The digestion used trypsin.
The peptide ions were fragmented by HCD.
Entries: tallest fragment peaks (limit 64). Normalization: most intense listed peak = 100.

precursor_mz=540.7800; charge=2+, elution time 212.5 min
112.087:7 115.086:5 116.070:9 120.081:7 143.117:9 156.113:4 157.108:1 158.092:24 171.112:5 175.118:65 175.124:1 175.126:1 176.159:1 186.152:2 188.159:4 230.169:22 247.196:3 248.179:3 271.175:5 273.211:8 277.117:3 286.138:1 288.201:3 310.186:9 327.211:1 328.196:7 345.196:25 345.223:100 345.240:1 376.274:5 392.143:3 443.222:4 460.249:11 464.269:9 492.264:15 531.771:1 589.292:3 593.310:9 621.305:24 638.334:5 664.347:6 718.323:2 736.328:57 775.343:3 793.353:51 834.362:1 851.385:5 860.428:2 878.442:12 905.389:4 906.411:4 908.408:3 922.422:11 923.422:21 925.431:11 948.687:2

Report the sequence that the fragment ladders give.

The neutral mass of the precursor (m/z 540.7800, 2+) is 1079.545 Da.

y-ion ladder, read starting at the C-terminus, from H2O plus a proton (19.018):
y1 175.118: +156.100 = R
y2 288.201: +113.083 = L/I
y3 345.223: +57.022 = G
y4 460.249: +115.026 = perhaps D
y5 589.292: +129.043 = E
Going from the last y ion to the whole peptide (MH+): 491.26 = a gap, perhaps D + F, or M + M, after taking off the terminal +229.16

b series | from N-terminus | start H+ (1.007):
b1 345.196: +344.189 = D with the terminal +229.16
b2 492.264: +147.068 = F
b3 621.305: +129.041 = E
b4 736.328: +115.023 = perhaps D
b5 793.353: +57.025 = G
From the last b ion up to MH+ less water: 269.19 = a gap, perhaps L/I + R

The steps fix [TMT6plex]-DFE[115.023]GLR, where a mass stands for residues that they leave open. L = Leu or Ile.

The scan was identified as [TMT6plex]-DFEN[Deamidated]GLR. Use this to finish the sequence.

N[Deamidated] weighs 115.027, for the gap of 115.023.
The peptide's calculated mass is 1079.545 Da.

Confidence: firm, 99%
Labelled peaks:
immonium R-NH3 112.087
immonium F 120.081
int GL-CO 143.117
y1-H2O 157.108
y1-NH3 158.092
int GL 171.112
y1 175.118
intact tag 230.169
y2-NH3 271.175
int FE 277.117
int N[Deamidated]GL 286.138
y2 288.201
y3-H2O 327.211
y3-NH3 328.196
b1 345.196
y3 345.223
int FEN[Deamidated] 392.143
y4-NH3 443.222
y4 460.249
a2 464.269
b2 492.264
parent-H2O^2 531.771
y5 589.292
a3 593.310
b3 621.305
b4-H2O 718.323
b4 736.328
b5-H2O 775.343
b5 793.353